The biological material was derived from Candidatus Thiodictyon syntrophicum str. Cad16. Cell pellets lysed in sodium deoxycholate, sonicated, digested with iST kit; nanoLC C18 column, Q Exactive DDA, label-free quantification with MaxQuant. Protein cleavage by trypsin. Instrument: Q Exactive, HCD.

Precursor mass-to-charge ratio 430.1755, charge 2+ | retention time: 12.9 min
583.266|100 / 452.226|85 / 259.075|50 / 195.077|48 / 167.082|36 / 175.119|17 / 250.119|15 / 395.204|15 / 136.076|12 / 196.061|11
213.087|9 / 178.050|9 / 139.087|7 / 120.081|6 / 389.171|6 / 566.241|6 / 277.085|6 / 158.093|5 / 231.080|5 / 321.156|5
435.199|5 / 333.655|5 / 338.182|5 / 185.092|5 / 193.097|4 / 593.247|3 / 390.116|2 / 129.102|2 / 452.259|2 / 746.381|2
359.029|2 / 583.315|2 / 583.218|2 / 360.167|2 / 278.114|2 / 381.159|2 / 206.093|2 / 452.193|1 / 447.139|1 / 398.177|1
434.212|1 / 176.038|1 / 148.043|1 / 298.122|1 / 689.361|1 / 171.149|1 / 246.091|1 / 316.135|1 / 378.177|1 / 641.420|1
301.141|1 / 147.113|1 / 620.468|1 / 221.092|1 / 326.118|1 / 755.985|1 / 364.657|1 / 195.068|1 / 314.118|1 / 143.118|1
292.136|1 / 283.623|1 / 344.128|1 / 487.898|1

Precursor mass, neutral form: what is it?
858.336 Da, which is the difference m/z − 1.00728 multiplied by 2.

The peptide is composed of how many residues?
Residues: 7.

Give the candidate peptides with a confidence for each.
EM[Oxidation]MGGYR 0.99

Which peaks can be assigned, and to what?
Imm-Y at 136.076, y1-NH3 at 158.093, y1 at 175.119, internal GY-CO at 193.097, b2-CH4SO at 213.087, internal GY at 221.092, internal MGG at 246.091, b2-H2O at 259.075, b2 at 277.085, internal GGY at 278.114, y5-NH3++ at 283.623, y5++ at 292.136, y2-NH3 at 321.156, y2 at 338.182, b3-CH4SO at 344.128, y3-NH3 at 378.177, b3-H2O at 390.116, y3 at 395.204, p-CH4SO++ at 398.177, y4-H2O at 434.212, y4-NH3 at 435.199, b4-H2O at 447.139, y4 at 452.226, y5-NH3 at 566.241, y5 at 583.266

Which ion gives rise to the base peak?
It is y5 at m/z 583.266: the last 5 residues (MGGYR), charge 1+.

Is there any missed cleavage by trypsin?
None.

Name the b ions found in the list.
b2.